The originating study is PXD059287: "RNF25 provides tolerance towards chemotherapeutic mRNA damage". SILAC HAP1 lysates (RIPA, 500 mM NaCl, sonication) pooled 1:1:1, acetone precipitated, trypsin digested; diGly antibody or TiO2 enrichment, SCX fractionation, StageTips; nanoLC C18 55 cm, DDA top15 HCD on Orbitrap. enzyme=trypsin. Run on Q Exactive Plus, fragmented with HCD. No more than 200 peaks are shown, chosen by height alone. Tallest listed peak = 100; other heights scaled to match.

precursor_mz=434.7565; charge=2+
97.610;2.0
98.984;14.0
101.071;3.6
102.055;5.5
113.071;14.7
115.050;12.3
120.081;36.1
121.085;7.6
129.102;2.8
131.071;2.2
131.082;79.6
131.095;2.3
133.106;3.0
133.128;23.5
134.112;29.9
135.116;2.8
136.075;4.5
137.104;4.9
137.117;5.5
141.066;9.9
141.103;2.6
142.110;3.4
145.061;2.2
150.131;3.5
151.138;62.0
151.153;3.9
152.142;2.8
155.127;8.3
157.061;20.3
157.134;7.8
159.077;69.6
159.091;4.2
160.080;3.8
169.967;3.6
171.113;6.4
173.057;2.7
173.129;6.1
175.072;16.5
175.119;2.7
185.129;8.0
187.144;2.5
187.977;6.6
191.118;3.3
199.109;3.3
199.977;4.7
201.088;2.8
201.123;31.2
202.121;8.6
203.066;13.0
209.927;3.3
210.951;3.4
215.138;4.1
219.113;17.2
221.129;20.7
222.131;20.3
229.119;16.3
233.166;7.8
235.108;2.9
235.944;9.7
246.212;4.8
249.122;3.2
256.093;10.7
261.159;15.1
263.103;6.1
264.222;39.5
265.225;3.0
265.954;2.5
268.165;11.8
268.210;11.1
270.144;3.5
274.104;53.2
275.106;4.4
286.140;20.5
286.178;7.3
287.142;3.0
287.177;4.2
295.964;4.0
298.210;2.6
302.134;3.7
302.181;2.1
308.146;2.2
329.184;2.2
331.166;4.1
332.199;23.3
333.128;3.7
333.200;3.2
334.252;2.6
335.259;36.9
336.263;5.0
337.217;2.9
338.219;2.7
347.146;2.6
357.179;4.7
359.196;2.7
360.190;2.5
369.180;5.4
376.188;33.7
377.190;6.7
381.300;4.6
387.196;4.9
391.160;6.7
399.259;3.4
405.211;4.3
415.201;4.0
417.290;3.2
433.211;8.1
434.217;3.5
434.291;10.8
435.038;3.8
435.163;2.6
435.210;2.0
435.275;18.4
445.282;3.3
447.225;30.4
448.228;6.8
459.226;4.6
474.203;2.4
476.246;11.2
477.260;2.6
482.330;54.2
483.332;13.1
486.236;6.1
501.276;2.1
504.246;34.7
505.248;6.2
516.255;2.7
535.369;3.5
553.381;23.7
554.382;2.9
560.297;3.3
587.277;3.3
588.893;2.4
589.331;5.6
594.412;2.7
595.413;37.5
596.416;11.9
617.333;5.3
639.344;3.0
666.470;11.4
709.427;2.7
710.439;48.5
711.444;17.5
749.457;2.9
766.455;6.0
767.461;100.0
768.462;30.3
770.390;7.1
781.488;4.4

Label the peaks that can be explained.
767.461 [y7] | 131.082 [a2] | 159.077 [b2] | 151.138 [y1] | 482.330 [y4] | 274.104 [b3] | 710.439 [y6] | 264.222 [y2] | 595.413 [y5] | 335.259 [y3] | 120.081 [F immonium] | 376.188 [internal-DLF] | 201.123 [internal-DL-CO] | 447.225 [internal-DLFA] | 768.462 [y7 iso1] | 134.112 [y1-NH3] | 133.128 [y1-H2O] | 332.199 [internal-LFA] | 286.140 [internal-GDL] | 711.444 [y6 iso1] | 219.113 [internal-FA] | 229.119 [internal-DL] | 261.159 [internal-LF] | 483.332 [y4 iso1] | 596.416 [y5 iso1] | 256.093 [b3-H2O] | 141.066 [b2-H2O] | 433.211 [internal-GDLF] | 185.129 [internal-AI] | 233.166 [internal-LF-CO] | 157.134 [internal-AI-CO] | 121.085 [F immonium iso1] | 448.228 [internal-DLFA iso1] | 377.190 [internal-DLF iso1] | 369.180 [b4-H2O] | 336.263 [y3 iso1] | 246.212 [y2-H2O] | 275.106 [b3 iso1] | 160.080 [b2 iso1] | 434.217 [internal-GDLF iso1] | 587.277 [b6-H2O] | 191.118 [internal-FA-CO] | 445.282 [internal-LFAI] | 333.200 [internal-LFA iso1] | 287.142 [internal-GDL iso1] | 265.225 [y2 iso1] | 749.457 [y7-H2O] | 135.116 [y1-NH3 iso1] | 152.142 [y1 iso1] | 173.057 [internal-GD] | 298.210 [y5^2+] | 145.061 [internal-GD-CO]

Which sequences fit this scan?
1. TGDLFAIK(+4), very strong